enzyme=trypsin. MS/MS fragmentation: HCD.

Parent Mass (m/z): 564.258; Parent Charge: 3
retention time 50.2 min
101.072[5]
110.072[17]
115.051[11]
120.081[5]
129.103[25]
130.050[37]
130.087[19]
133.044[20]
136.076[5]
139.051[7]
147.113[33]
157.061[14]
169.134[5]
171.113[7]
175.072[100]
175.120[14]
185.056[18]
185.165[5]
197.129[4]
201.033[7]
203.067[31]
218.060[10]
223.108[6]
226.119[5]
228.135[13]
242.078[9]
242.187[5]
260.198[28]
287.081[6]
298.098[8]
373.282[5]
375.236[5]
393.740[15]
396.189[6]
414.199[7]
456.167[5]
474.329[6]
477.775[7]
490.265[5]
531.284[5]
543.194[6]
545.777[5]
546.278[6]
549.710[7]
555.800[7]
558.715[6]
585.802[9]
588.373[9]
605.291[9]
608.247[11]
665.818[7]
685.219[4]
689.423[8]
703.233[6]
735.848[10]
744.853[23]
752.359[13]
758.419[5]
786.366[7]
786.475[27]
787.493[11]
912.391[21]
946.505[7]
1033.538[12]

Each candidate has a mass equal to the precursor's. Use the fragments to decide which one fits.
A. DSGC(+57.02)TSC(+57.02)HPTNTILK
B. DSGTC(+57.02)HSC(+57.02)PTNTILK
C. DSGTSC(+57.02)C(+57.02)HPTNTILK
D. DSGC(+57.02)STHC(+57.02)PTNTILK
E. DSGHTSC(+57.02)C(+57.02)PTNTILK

Candidate B: DSGTC(+57.02)HSC(+57.02)PTNTILK.

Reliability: 99%
Explained peaks: 175.072: a2; 147.113: y1; 203.067: b2; 260.198: y2; 786.475: y7; 129.103: y1-H2O; 744.853: y13 2+; 133.044: imm C(cam); 130.087: y1-NH3; 185.056: b2-H2O; 110.072: imm H; 393.740: y7 2+; 1033.538: y9; 735.848: y13-H2O 2+; 585.802: y10 2+; 588.373: y5; 242.078: b3-H2O; 298.098: internal C(+57.02)H; 689.423: y6; 665.818: y11 2+; 946.505: y8; 414.199: internal PTNT; 474.329: y4; 543.194: b10-H2O 2+; 242.187: y2-H2O; 456.167: internal GTC(+57.02)H; 373.282: y3